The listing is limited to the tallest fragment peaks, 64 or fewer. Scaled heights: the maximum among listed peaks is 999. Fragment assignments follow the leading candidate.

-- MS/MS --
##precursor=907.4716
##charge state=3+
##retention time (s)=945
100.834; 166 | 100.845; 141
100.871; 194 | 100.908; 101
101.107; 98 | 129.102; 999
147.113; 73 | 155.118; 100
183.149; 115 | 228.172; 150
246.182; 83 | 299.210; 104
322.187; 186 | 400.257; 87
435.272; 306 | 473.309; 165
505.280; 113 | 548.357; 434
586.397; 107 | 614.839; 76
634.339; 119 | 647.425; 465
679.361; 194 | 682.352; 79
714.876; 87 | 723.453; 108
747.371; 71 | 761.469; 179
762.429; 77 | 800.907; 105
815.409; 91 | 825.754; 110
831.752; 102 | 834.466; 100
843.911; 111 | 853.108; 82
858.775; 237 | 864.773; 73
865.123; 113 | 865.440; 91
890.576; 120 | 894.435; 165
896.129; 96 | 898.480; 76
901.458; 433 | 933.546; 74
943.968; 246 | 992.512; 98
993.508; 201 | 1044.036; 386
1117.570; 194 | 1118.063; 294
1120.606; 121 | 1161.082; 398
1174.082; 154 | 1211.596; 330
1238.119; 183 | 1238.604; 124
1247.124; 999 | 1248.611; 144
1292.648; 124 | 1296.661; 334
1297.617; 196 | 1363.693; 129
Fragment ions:
y1	147.113
y2	246.182
y4	505.280
y6	762.429
y8	992.512
y9	1120.606
y11	1292.648
y12	1363.693
y12^2	682.352
y14^2	815.409
y15^2	843.911
y16^2	894.435
y17^2	943.968
y18^2	993.508
y20^2	1117.570
y21^2	1161.082
y22^2	1211.596
y23^2	1247.124
y23^3	831.752
y24^2	1296.661
y24^3	864.773
b2	228.172
b3	299.210
b4	400.257
b8	834.466
b9	933.546
b12^2	614.839
b13^2	679.361
b14^2	714.876
b16^2	800.907
b20^2	1044.036
b22^2	1174.082
b23^2	1238.119
y1-H2O	129.102
y23-NH3^2	1238.604
a1	101.107
prec-H2O^3	901.458
y20^2 iso1	1118.063
Peptide: KVATSFTVVTGHEAGDKTEKEMQVK, confident, 99%
Modified residues: none
Chemical formula: C117H194N32O40S
Monoisotopic mass: 2719.3851 Da
Error: +2.9 ppm
Bond coverage: 21 of 24
Species: Methanococcus maripaludis
Residues whose order the peaks leave open: F6-T7, G15-D16, T18-E19

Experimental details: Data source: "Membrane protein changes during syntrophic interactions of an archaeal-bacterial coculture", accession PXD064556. The study's record names Nitratidesulfovibrio vulgaris str. Hildenborough and Methanococcus maripaludis S2. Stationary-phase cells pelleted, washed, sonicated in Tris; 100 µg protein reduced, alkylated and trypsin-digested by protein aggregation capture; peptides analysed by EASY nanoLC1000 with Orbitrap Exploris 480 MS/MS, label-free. Experimental condition: treatment: monoculture; material: whole cells; medium: CCMA medium, anaerobic, 37 °C; time: stationary phase. Enzyme: trypsin. Instrument = Orbitrap Exploris 480; fragmentation = HCD.